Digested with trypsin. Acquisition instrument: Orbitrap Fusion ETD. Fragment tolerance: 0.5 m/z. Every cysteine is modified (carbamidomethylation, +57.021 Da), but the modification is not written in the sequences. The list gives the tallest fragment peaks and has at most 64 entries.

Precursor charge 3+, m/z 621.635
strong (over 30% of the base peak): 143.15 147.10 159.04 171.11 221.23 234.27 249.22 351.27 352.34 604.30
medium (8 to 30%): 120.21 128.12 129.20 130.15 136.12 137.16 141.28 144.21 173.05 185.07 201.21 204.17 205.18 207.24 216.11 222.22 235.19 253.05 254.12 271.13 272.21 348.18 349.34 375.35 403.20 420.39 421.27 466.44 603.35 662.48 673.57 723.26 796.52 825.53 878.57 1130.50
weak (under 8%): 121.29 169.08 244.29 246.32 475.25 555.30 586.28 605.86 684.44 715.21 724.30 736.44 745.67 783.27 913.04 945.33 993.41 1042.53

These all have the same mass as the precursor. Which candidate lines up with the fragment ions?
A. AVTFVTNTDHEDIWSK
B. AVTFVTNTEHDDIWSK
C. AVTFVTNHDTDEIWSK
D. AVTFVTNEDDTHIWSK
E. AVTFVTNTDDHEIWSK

(C)
Match counts for b and y ions: 9 for A, 9 for B, 12 for C, 9 for D and 10 for E.

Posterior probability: 99%
Identified fragments: 147.10: y1+ +K, 234.27: y2+ +S, 420.39: y3+ +W, 662.48: y5+ +EI, 878.57: y7+ +TD, 993.41: y8+ +D, 1130.50: y9+ +H, 673.57: y11++ +TN, 723.26: y12++ +V, 796.52: y13++ +F, 171.11: b2+ +AV, 272.21: b3+ +T, 129.20: y1-H2O+, 216.11: y2-H2O+, 403.20: y3-NH3+, 254.12: b3-H2O+, 143.15: a2+, 244.29: a3+, 120.21: imm F, 159.04: imm W, 421.27: y3+ iso1